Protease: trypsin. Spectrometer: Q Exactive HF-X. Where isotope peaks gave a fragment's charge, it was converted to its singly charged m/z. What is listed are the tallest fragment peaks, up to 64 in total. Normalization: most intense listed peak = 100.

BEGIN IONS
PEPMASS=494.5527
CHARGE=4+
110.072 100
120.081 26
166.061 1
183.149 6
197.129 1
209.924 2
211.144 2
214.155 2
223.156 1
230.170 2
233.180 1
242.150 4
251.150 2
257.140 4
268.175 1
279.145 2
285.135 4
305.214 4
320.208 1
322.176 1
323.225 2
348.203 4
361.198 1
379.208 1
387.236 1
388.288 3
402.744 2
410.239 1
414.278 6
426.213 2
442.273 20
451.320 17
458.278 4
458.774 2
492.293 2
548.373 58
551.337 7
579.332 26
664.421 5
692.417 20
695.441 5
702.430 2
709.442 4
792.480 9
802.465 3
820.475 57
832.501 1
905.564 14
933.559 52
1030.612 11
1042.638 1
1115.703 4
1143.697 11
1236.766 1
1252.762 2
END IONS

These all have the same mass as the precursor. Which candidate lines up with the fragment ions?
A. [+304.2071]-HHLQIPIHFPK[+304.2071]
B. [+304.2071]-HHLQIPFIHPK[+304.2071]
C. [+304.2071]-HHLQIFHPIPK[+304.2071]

A, i.e. [+304.2071]-HHLQIPIHFPK[+304.2071].

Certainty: 99%
Marked peaks: 451.320 [y1], 548.373 [y2], 695.441 [y3], 832.501 [y4], 1042.638 [y6], 442.273 [b1], 579.332 [b2], 692.417 [b3], 820.475 [b4], 933.559 [b5], 1030.612 [b6], 1143.697 [b7], 802.465 [b4-H2O], 458.278 [b5-H2O(2+)], 458.774 [b5-NH3(2+)], 414.278 [a1], 551.337 [a2], 664.421 [a3], 792.480 [a4], 905.564 [a5], 1115.703 [a7], 183.149 [internal IP-CO], 211.144 [internal IP], 214.155 [internal LQ-CO], 223.156 [internal HL-CO], 242.150 [internal LQ], 251.150 [internal HL], 257.140 [internal HF-CO], 285.135 [internal HF], 348.203 [internal PIH], 379.208 [internal HLQ], 492.293 [internal HLQI], 110.072 [imm(H)], 120.081 [imm(F)], 305.214 [intact tag]